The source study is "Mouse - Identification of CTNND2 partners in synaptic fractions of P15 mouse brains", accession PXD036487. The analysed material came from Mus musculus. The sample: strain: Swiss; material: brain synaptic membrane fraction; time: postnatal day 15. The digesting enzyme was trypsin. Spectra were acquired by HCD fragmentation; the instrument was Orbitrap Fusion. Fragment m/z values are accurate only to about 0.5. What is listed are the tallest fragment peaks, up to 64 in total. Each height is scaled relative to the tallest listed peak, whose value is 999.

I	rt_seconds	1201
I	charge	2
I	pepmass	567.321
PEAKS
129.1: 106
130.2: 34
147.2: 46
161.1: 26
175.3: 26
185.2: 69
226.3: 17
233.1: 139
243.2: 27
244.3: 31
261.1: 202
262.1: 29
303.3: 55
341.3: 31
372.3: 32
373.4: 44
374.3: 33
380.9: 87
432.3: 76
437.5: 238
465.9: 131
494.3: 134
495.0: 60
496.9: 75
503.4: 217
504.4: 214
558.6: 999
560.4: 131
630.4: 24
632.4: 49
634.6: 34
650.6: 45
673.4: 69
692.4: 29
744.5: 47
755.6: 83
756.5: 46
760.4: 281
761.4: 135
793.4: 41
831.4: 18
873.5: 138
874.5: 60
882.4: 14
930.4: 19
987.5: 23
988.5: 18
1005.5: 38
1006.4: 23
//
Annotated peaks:
* 147.2 = y1 +K
* 303.3 = y2 +R
* 432.3 = y3 +E
* 560.4 = y4 +K
* 673.4 = y5 +L
* 760.4 = y6 +S
* 380.9 = y6^2
* 873.5 = y7 +I
* 437.5 = y7^2
* 261.1 = b2 +EM
* 831.4 = b7
* 987.5 = b8 +R
* 129.1 = y1-H2O
* 243.2 = b2-H2O
* 233.1 = a2
* 558.6 = prec-H2O^2
* 761.4 = y6+i
* 874.5 = y7+i
* 988.5 = b8+i
Peptide call: EMISLKERK, probability 99%
Modified residues: none; Calculated mass: 1132.6274 Da; Intensity explained: 63%; Backbone bonds with an ion: 7 of 8; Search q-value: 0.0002; Protein: Catenin delta-2 (Ctnnd2, O35927); Protein positions: 1101-1109; Organism: Mus musculus; Neutral mass: 1132.627 Da